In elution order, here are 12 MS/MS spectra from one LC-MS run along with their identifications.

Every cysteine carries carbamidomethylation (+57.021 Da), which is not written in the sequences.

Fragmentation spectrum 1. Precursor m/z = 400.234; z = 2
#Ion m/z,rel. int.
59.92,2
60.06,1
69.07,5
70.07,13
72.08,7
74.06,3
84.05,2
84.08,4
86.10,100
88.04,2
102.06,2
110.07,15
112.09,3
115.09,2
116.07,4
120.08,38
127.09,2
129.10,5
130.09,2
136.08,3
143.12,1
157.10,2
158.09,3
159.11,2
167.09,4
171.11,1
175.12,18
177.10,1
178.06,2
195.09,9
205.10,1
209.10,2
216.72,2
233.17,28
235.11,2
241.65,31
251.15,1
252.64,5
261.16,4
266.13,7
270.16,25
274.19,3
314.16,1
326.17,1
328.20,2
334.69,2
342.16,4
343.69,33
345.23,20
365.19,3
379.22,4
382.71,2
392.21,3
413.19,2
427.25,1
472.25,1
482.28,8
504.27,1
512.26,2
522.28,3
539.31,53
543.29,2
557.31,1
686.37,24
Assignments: y1 at 175.12 | y2 at 274.19 | y3 at 345.23 | y4 at 482.28 | y4^2 at 241.65 | y5 at 539.31 | y5^2 at 270.16 | y6 at 686.37 | y6^2 at 343.69 | b2 at 261.16 | y1-NH3 at 158.09 | y3-NH3 at 328.20 | y5-NH3 at 522.28 | a2 at 233.17 | internal-AV-CO at 143.12 | internal-GH-CO at 167.09 | internal-AV at 171.11 | internal-FG-CO at 177.10 | internal-GH at 195.09 | internal-FG at 205.10 | internal-HA at 209.10 | internal-GHA at 266.13 | internal-FGH at 342.16 | internal-GHAV at 365.19 | internal-FGHA at 413.19 | immonium V at 72.08 | immonium L/I at 86.10 | immonium H at 110.07 | immonium R-NH3 at 112.09 | immonium F at 120.08
Candidates, best first: {"IFGHAVR": "very strong"}

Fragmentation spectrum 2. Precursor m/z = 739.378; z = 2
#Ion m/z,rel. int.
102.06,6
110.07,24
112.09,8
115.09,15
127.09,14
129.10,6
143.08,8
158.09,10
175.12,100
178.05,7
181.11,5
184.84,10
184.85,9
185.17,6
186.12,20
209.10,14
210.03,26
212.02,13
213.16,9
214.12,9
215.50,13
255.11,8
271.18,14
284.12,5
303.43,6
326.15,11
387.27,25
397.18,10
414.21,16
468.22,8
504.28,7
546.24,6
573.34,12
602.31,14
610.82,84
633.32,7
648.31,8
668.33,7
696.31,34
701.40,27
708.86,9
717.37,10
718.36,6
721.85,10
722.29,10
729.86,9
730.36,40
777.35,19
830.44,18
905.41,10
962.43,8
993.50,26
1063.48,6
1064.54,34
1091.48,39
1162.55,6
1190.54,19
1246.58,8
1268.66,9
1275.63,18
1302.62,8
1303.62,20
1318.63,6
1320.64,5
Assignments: y1 at 175.12 | y3 at 387.27 | y5 at 573.34 | y6 at 701.40 | y7 at 830.44 | y8 at 993.50 | y9 at 1064.54 | y10^2 at 610.82 | y11^2 at 668.33 | b2 at 143.08 | b4 at 414.21 | b6 at 648.31 | b7 at 777.35 | b8 at 905.41 | b9 at 962.43 | b10 at 1091.48 | b10^2 at 546.24 | b11 at 1190.54 | b12 at 1303.62 | y1-NH3 at 158.09 | y2-NH3 at 271.18 | y10-NH3^2 at 602.31 | y11-NH3 at 1318.63 | b4-NH3 at 397.18 | b5-NH3 at 468.22 | a2 at 115.09 | a10 at 1063.48 | a11 at 1162.55 | a12 at 1275.63 | parent-H2O^2 at 730.36 | internal-VL-CO at 185.17 | internal-VL at 213.16 | immonium E at 102.06 | immonium R-NH3 at 112.09
Candidates, best first: {"AADRAYEQGEVLR": "very strong"}

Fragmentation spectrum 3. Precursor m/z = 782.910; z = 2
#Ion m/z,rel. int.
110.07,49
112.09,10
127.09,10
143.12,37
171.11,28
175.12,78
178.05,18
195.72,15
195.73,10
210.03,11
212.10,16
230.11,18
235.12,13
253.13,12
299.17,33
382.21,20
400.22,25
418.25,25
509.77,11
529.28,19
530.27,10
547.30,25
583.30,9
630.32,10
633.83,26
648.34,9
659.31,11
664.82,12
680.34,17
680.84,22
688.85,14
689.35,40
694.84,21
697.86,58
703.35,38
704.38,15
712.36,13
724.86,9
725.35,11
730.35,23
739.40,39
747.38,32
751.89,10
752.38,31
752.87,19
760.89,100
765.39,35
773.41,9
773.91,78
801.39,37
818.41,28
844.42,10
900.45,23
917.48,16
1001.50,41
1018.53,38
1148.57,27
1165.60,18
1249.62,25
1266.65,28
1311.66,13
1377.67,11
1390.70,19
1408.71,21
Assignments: y1 at 175.12 | y3 at 418.25 | y7 at 818.41 | y8 at 917.48 | y9^2 at 509.77 | y10 at 1165.60 | y10^2 at 583.30 | y11 at 1266.65 | y11^2 at 633.83 | y12^2 at 697.86 | b2 at 171.11 | b3 at 299.17 | b4 at 400.22 | b6 at 648.34 | b10 at 1018.53 | b13 at 1390.70 | y5-NH3 at 659.31 | y6-NH3 at 730.35 | y7-NH3 at 801.39 | y8-NH3 at 900.45 | y10-NH3 at 1148.57 | y11-NH3 at 1249.62 | y12-NH3 at 1377.67 | y12-H2O^2 at 688.85 | b4-H2O at 382.21 | b5-H2O at 529.28 | b6-H2O at 630.32 | b10-NH3 at 1001.50 | a2 at 143.12 | parent-H2O^2 at 773.91 | internal-QT-H2O at 212.10 | internal-QT at 230.11 | immonium R-NH3 at 112.09
Candidates, best first: {"AVQTFTVAAEESRR": "very strong"}

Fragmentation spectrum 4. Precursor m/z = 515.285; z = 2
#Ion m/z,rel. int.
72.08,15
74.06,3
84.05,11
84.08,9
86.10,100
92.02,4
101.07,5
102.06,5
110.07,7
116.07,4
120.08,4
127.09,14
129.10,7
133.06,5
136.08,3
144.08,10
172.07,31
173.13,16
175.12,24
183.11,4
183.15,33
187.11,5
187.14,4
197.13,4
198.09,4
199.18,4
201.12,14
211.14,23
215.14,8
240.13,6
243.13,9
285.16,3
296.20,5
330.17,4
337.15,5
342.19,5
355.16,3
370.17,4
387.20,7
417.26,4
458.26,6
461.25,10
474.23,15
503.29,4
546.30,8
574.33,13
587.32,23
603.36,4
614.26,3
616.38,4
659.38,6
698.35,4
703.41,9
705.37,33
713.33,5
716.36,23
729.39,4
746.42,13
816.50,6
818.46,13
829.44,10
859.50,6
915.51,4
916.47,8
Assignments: y1 at 175.12 | y3 at 387.20 | y4 at 474.23 | y5 at 587.32 | y6 at 716.36 | y7 at 829.44 | y8 at 916.47 | b2 at 201.12 | y3-NH3 at 370.17 | y5-H2O^2 at 285.16 | y6-H2O at 698.35 | b2-H2O at 183.11 | b3-H2O at 296.20 | a2 at 173.13 | internal-SIE at 330.17 | immonium E-H2O at 84.05 | immonium L/I at 86.10 | immonium E at 102.06
Candidates, best first: {"LSIELSPDR": "very strong"}

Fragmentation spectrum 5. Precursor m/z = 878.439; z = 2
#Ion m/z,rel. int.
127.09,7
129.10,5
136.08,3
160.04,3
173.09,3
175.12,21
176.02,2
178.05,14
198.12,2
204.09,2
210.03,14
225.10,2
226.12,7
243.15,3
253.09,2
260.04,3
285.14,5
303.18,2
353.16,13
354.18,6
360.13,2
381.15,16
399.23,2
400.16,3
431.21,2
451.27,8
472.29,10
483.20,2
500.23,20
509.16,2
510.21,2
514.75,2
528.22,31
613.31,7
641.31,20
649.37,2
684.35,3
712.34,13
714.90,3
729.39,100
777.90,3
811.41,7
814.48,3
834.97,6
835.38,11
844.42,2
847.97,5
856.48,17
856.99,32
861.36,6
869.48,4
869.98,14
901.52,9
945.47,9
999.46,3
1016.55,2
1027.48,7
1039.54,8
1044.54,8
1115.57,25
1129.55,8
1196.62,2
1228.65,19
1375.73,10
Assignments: y1 at 175.12 | y7 at 729.39 | y8 at 844.42 | y9 at 945.47 | y10 at 1044.54 | y11 at 1115.57 | y12 at 1228.65 | y13 at 1375.73 | b4 at 381.15 | b5 at 528.22 | b6 at 641.31 | b7 at 712.34 | b8 at 811.41 | b10 at 1027.48 | b5-H2O at 510.21 | a4 at 353.16 | a5 at 500.23 | a6 at 613.31 | internal-DH-CO at 225.10 | internal-DH at 253.09 | internal-HF at 285.14 | internal-DHF at 400.16
Candidates, best first: {"AGDHFIAVTDPGTGLER": "very strong"}

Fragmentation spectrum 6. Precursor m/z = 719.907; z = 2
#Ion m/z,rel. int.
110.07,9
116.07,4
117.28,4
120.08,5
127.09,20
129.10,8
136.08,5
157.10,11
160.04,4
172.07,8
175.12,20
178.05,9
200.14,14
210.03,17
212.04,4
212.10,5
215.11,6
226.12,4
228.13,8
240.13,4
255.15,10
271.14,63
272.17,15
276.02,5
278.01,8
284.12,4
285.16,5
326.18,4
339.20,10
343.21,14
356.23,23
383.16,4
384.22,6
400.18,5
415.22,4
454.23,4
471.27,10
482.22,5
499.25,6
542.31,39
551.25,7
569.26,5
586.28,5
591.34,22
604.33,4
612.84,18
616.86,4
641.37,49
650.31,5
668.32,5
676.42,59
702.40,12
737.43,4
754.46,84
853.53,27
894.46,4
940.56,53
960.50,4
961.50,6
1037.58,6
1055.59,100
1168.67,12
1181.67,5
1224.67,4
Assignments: y1 at 175.12 | y2 at 272.17 | y3 at 343.21 | y4 at 471.27 | y5 at 542.31 | y6 at 641.37 | y7 at 754.46 | y8 at 853.53 | y9 at 940.56 | y10 at 1055.59 | y11 at 1168.67 | b2 at 157.10 | b3 at 271.14 | b4 at 384.22 | b5 at 499.25 | b6 at 586.28 | y2-NH3 at 255.15 | y3-NH3 at 326.18 | y7-NH3 at 737.43 | y10-H2O at 1037.58 | b5-NH3 at 482.22 | b6-NH3 at 569.26 | b7-NH3 at 668.32 | a2 at 129.10 | a4 at 356.23 | internal-GN at 172.07 | internal-NI-CO at 200.14 | internal-NI at 228.13 | internal-GNI at 285.16 | internal-GNID at 400.18 | internal-IDSV at 415.22
Candidates, best first: {"VGNIDSVIVAQAPR": "very strong"}

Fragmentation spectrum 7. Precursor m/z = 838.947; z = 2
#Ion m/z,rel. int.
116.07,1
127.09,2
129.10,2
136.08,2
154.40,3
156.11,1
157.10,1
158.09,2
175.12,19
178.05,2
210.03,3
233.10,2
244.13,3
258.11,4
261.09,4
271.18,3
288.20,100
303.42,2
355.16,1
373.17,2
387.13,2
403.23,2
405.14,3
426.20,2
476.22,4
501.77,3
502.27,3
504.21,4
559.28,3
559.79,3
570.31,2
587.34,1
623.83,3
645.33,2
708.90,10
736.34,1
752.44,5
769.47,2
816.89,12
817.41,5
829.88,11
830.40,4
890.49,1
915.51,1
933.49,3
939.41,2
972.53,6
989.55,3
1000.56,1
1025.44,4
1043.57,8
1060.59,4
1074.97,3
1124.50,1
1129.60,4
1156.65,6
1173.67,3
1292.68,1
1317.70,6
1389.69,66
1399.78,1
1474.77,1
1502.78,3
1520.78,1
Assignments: y1 at 175.12 | y2 at 288.20 | y3 at 403.23 | y6 at 769.47 | y8 at 989.55 | y9 at 1060.59 | y10 at 1173.67 | y10^2 at 587.34 | y13^2 at 708.90 | b2 at 261.09 | b4 at 405.14 | b5 at 504.21 | b13 at 1389.69 | b14 at 1502.78 | y1-NH3 at 158.09 | y2-NH3 at 271.18 | y6-NH3 at 752.44 | y7-NH3 at 915.51 | y8-NH3 at 972.53 | y9-NH3 at 1043.57 | y10-NH3 at 1156.65 | y13-NH3 at 1399.78 | b4-H2O at 387.13 | a2 at 233.10 | a5 at 476.22 | a14 at 1474.77 | internal-GV-CO at 129.10 | internal-GV at 157.10 | internal-SGV at 244.13 | internal-ESGV at 373.17 | immonium Y at 136.08
Candidates, best first: {"MESGVIAGYPLRDIR": "very strong"}

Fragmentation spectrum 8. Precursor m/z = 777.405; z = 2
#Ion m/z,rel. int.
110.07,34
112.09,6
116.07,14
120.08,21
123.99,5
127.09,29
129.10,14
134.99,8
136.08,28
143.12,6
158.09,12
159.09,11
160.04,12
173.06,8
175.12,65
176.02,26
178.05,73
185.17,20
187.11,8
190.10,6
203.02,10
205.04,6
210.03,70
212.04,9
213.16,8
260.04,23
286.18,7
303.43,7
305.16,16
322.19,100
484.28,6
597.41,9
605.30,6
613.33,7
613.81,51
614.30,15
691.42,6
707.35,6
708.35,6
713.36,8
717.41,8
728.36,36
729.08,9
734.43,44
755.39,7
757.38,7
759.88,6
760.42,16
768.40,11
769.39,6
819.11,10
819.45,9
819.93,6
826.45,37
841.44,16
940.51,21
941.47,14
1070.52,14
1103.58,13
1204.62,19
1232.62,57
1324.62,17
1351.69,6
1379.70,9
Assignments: y1 at 175.12 | y2 at 322.19 | y5 at 713.36 | y6 at 826.45 | y7 at 941.47 | y8 at 1070.52 | y9^2 at 613.81 | b2 at 213.16 | b4 at 484.28 | b5 at 613.33 | b6 at 728.36 | b7 at 841.44 | b8 at 940.51 | b9 at 1103.58 | b10 at 1232.62 | b11 at 1379.70 | y1-NH3 at 158.09 | y2-NH3 at 305.16 | y9-NH3^2 at 605.30 | y10-NH3 at 1324.62 | a2 at 185.17 | a10 at 1204.62 | a11 at 1351.69 | parent-H2O^2 at 768.40 | immonium R-NH3 at 112.09 | immonium F at 120.08 | immonium Y at 136.08
Candidates, best first: {"VLDREDLVYEFR": "very strong"}

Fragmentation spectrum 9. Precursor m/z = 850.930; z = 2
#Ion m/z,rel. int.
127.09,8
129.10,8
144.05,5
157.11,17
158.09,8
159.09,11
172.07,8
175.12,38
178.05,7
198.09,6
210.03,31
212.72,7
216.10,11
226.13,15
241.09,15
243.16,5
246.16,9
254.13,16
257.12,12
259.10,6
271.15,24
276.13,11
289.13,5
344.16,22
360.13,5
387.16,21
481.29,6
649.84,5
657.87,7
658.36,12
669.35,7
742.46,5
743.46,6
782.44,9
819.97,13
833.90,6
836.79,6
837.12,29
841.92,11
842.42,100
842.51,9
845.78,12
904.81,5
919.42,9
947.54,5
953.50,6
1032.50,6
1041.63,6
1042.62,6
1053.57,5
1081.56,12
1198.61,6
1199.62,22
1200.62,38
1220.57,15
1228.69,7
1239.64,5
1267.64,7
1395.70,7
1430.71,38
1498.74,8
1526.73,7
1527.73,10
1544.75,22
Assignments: y1 at 175.12 | y7 at 919.42 | y8 at 1032.50 | y10 at 1220.57 | y12 at 1430.71 | y13 at 1544.75 | b2 at 271.15 | b4 at 481.29 | b6 at 669.35 | b7 at 782.44 | b9 at 953.50 | b10 at 1081.56 | b11 at 1267.64 | b12 at 1395.70 | b13 at 1526.73 | y1-H2O at 157.11 | y1-NH3 at 158.09 | y2-NH3 at 289.13 | y13-NH3 at 1527.73 | b2-NH3 at 254.13 | a2 at 243.16 | a11 at 1239.64 | a13 at 1498.74 | parent-H2O^2 at 841.92 | parent-NH3^2 at 842.42 | internal-GN at 172.07 | immonium W at 159.09
Candidates, best first: {"RNPLGMLGNQWQMR": "very strong"}

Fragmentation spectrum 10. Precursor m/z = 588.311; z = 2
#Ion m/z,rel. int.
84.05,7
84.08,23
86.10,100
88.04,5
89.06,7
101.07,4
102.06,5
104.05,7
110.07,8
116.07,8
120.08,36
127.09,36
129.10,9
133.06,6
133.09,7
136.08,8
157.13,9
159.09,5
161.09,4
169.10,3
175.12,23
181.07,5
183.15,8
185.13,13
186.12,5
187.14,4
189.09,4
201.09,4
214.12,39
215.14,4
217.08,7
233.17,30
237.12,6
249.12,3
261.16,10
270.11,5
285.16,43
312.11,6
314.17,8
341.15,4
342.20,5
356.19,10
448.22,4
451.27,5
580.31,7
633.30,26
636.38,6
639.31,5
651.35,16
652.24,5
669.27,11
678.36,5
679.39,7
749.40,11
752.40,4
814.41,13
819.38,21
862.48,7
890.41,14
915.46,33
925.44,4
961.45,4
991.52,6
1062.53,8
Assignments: y1 at 175.12 | y3 at 451.27 | y4 at 580.31 | y5 at 651.35 | y6 at 814.41 | y7 at 915.46 | y8 at 1062.53 | b2 at 261.16 | a2 at 233.17 | internal-AEL at 314.17 | immonium E-H2O at 84.05 | immonium L/I at 86.10 | immonium E at 102.06 | immonium F at 120.08 | immonium Y at 136.08
Candidates, best first: {"IFTYAELYR": "very strong"}

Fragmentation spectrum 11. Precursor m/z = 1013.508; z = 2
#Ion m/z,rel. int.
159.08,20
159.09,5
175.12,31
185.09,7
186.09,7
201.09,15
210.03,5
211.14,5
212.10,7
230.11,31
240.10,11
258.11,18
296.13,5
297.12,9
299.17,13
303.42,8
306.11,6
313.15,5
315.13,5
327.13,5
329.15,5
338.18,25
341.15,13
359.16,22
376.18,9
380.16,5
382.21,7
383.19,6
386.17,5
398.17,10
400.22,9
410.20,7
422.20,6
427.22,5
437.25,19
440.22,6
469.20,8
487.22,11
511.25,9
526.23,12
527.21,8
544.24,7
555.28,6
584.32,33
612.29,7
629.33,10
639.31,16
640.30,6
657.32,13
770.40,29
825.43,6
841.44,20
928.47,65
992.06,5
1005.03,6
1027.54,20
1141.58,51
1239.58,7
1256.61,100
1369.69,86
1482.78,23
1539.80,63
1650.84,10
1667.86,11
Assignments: y1 at 175.12 | y2 at 338.18 | y3 at 437.25 | y4 at 584.32 | y6 at 841.44 | y7 at 928.47 | y8 at 1027.54 | y9 at 1141.58 | y11 at 1369.69 | y12 at 1482.78 | y13 at 1539.80 | y14 at 1667.86 | b2 at 159.08 | b3 at 230.11 | b4 at 359.16 | b5 at 487.22 | b6 at 544.24 | b7 at 657.32 | b8 at 770.40 | b13 at 1256.61 | y14-NH3 at 1650.84 | y14-H2O^2 at 825.43 | b3-H2O at 212.10 | b4-H2O at 341.15 | b5-H2O at 469.20 | b6-H2O at 526.23 | b6-NH3 at 527.21 | b7-H2O at 639.31 | b7-NH3 at 640.30 | b13-NH3 at 1239.58 | a7 at 629.33 | internal-QG at 186.09 | internal-AE at 201.09 | internal-EQ-H2O at 240.10 | internal-EQ at 258.11 | internal-EQG-H2O at 297.12 | internal-QGL at 299.17 | internal-EQG at 315.13 | internal-AEQ at 329.15 | internal-GAEQ at 386.17 | immonium W at 159.09
Candidates, best first: {"TGAEQGLIDNVSAWFVYR": "very strong"}

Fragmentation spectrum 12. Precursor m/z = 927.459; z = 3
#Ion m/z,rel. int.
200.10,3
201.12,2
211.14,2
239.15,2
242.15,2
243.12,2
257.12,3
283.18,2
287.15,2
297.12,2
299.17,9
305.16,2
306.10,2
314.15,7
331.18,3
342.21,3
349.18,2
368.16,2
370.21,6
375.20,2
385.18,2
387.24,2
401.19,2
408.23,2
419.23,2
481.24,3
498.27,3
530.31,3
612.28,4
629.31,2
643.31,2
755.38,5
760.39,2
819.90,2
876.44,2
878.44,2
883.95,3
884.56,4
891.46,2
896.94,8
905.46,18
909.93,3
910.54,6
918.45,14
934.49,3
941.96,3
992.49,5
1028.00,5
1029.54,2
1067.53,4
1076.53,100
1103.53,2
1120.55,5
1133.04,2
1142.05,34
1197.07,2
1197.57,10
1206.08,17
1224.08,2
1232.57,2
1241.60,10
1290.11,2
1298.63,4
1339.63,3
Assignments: y9 at 934.49 | y11 at 1120.55 | y14^2 at 755.38 | y15^2 at 819.90 | y16^2 at 876.44 | y17^2 at 941.96 | y18^2 at 992.49 | y19^2 at 1028.00 | y20^2 at 1076.53 | y21^2 at 1142.05 | y22^2 at 1206.08 | y23^2 at 1241.60 | y24^2 at 1298.63 | b3 at 299.17 | b4 at 370.21 | b5 at 498.27 | b6 at 629.31 | y11-NH3 at 1103.53 | y12-NH3 at 1232.57 | y20-H2O^2 at 1067.53 | y21-H2O^2 at 1133.04 | y22-H2O^2 at 1197.07 | y22-NH3^2 at 1197.57 | y24-NH3^2 at 1290.11 | b5-NH3 at 481.24 | b6-NH3 at 612.28 | a4 at 342.21 | internal-AQ at 200.10 | internal-ANA at 257.12 | internal-NAQ at 314.15 | internal-ANAQ at 385.18 | internal-MPAT at 401.19 | internal-PATMLE at 643.31
Candidates, best first: {"LANAQMPATMLEFLEGEASTMAAARR": "very strong"}

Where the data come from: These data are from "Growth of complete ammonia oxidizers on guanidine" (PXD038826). The sample was obtained from Candidatus Nitrospira inopinata. Enzyme: trypsin. MS instrument: Q Exactive HF | fragmentation: HCD.